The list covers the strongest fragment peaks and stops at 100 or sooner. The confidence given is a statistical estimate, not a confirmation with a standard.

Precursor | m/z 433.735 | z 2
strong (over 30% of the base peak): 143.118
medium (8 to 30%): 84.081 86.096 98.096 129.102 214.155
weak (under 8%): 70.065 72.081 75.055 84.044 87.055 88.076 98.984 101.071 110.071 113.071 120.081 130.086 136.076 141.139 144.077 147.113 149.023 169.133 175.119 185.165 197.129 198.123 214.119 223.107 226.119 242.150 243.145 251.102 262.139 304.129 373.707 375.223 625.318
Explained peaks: y1 147.113 | y2 262.139 | y3 375.223 | y5 625.318 | b2 242.150 | y1-18 129.102 | y1-17 130.086 | a1 143.118 | a2 214.155 | int. SY-28 223.107 | int. SY 251.102 | immonium K-17 84.081 | immonium L/I 86.096 | immonium Y 136.076
Proposed sequence: [+57.0215]-LASYLDK
Reliability: toss-up
Close rivals: none in contention
Observed mass: 865.455 Da

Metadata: Recorded for this sample: genotype: wild type. The proteins were cleaved with trypsin. Fragmentation was carried out by HCD.